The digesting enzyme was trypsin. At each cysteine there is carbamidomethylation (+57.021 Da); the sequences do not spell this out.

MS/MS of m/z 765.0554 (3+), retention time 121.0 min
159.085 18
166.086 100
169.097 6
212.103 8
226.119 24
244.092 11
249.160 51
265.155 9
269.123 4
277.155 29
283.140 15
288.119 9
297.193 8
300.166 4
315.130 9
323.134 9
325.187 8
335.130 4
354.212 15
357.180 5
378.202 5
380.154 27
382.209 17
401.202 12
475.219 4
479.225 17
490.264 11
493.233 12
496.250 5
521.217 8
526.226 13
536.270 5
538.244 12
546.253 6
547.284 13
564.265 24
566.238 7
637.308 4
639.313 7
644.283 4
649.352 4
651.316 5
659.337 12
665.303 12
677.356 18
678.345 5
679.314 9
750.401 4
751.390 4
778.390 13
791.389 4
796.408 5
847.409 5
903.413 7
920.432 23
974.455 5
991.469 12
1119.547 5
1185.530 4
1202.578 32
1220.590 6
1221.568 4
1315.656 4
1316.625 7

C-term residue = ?
Phenylalanine [F].

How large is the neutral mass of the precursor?
Applying (m/z − 1.00728) × 3 yields 2292.144 Da.

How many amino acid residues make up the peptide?
Its length is 21 residues.

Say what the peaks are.
166.086,y1
265.155,y2
490.264,y5
547.284,y6
847.409,y8
277.155,b2
378.202,b3
493.233,b4
564.265,b5
677.356,b6
791.389,b7
920.432,b8
991.469,b9
1119.547,b10
1220.590,b11
475.219,b4-H2O
546.253,b5-H2O
659.337,b6-H2O
903.413,b8-NH3
974.455,b9-NH3
1202.578,b11-H2O
1315.656,b12-H2O
1316.625,b12-NH3
249.160,a2
536.270,a5
649.352,a6
169.097,int PA
226.119,int GPA
244.092,int NE
269.123,int NGP
283.140,int GPAG
288.119,int TDA
315.130,int NEA
325.187,int PAGV
401.202,int TDAI

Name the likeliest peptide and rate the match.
{"LYTDAINEAQTILWNGPAGVF": "almost certain, 99%"}

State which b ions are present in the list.
b2, b3, b4, b5, b6, b7, b8, b9, b10 and b11.

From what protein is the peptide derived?
Phosphoglycerate kinase (SMACR_03048, A0A8S8ZW14), residues 323 to 343.

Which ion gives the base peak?
m/z 166.086 represents y1, namely the last residue (F), charge 1+.